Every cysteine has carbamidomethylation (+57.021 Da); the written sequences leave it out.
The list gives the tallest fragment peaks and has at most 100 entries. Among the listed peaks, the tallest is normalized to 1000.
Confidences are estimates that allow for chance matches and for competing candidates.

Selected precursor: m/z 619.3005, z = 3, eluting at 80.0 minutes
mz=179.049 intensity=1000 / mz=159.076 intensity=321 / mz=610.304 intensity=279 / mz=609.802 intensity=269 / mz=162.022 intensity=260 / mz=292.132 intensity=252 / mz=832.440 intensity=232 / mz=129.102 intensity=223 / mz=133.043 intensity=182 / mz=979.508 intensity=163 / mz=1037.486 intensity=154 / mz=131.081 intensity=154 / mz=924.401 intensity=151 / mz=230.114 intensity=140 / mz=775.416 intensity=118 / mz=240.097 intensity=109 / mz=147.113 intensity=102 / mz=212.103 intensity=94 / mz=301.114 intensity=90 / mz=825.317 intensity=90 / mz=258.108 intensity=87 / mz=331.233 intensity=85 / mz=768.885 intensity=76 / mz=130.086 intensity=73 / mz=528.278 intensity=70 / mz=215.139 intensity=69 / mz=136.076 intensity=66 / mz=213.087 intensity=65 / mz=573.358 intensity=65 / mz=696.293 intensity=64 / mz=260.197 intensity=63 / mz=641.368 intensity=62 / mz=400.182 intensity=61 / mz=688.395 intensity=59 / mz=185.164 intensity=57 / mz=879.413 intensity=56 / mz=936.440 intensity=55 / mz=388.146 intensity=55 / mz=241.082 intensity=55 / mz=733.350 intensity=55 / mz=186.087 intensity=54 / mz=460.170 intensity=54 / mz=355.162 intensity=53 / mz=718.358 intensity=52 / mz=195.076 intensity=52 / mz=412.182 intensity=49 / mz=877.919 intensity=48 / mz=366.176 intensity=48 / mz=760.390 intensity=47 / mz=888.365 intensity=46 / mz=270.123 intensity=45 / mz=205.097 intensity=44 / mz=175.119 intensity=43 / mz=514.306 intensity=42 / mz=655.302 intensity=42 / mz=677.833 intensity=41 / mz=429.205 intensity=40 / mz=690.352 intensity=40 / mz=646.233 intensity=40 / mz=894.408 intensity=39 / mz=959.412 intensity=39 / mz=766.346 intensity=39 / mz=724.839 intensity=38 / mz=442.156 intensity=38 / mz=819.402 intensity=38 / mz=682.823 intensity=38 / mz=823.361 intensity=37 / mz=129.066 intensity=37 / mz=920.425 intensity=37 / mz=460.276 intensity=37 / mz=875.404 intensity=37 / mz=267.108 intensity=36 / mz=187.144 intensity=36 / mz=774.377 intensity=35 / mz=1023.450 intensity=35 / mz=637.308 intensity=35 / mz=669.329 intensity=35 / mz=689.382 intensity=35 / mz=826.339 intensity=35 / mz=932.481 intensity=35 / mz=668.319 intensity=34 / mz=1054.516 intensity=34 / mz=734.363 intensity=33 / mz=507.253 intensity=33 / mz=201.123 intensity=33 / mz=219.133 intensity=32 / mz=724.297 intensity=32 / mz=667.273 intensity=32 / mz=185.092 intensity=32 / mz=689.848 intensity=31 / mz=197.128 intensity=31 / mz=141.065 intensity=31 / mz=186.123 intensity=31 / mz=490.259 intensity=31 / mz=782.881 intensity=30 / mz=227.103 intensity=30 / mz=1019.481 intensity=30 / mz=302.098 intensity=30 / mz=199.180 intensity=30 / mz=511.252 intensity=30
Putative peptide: TGADDVHEVLKDGQVLC (0.99)
Modified residues: only the fixed ones
Elemental formula: C77H126N22O29S
Calculated monoisotopic mass: 1854.8782 Da
Mass error: +0.8 ppm
Matched intensity: 41%
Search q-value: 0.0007
Protein: Transgelin (NEMVEDRAFT_v1g161196, A7RPC0)
Organism: Nematostella vectensis
Cleavage: one end was not made by the enzyme
Fragment annotation:
179.05 y1+
292.13 y2+
819.40 y7+
932.48 y8+
877.92 y16++
159.08 b2+
230.11 b3+
460.17 b5+
696.29 b7+
924.40 b9+
1037.49 b10+
669.33 b13++
733.35 b14++
782.88 b15++
690.35 y12-NH3++
141.07 b2-H2O+
212.10 b3-H2O+
442.16 b5-H2O+
1019.48 b10-H2O+
724.84 b14-NH3++
774.38 b15-NH3++
131.08 a2+
301.11 int(DGQ)
302.10 int(ADD)
366.18 int(VHE)
400.18 int(DGQV)
133.04 Imm-C(cam)

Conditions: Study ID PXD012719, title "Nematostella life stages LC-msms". The sample was prepared from Nematostella vectensis. The sample was digested using trypsin. MS2 spectra: HCD, acquired on Q Exactive.